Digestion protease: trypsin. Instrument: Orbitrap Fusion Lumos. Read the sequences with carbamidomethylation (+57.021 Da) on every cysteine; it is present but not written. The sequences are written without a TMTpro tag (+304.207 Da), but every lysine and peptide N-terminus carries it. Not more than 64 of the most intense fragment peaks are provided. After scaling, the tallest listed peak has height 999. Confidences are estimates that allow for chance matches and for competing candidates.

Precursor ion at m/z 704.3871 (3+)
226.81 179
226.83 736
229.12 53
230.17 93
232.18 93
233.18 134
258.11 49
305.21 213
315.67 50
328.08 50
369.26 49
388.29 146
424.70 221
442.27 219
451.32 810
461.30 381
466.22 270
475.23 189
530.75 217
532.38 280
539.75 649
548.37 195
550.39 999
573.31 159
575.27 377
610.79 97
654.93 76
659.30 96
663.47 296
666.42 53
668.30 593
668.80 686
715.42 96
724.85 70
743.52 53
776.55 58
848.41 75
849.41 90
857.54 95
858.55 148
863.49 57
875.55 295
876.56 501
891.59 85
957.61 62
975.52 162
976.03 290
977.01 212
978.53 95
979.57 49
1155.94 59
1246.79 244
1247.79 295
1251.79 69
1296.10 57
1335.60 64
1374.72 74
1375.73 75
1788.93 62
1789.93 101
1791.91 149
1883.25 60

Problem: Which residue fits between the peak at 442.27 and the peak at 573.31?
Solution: The step is 131.04; methionine (M) has residue mass 131.04 and matches it.

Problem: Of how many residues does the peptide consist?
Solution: Residues: 13.

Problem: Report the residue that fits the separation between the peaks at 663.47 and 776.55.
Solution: The gap is 113.08, which matches leucine or isoleucine (L/I), residue mass 113.08.

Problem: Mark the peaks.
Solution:
  550.39 y2
  451.32 y1
  668.80 b9++ iso1
  539.75 b6++
  668.30 b9++
  575.27 b7++
  663.47 y3
  532.38 y2-H2O
  466.22 b5-H2O++
  424.70 b4++
  442.27 b1
  530.75 b6-H2O++
  305.21 tag ion
  475.23 b5++
  573.31 b2
  610.79 b8++
  659.30 b9-H2O++
  891.59 y5
  848.41 b4
  724.85 b10++
  1335.60 b9
  776.55 y4
  229.12 internal-DL
  315.67 b3++
  258.11 internal-AAD

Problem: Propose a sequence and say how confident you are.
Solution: {"HMGW(+31.99)TEAADLIVK": 0.90}

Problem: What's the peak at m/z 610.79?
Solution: That peak, m/z 610.79, is b8++: the first 8 residues (HMGWTEAA), charge 2+.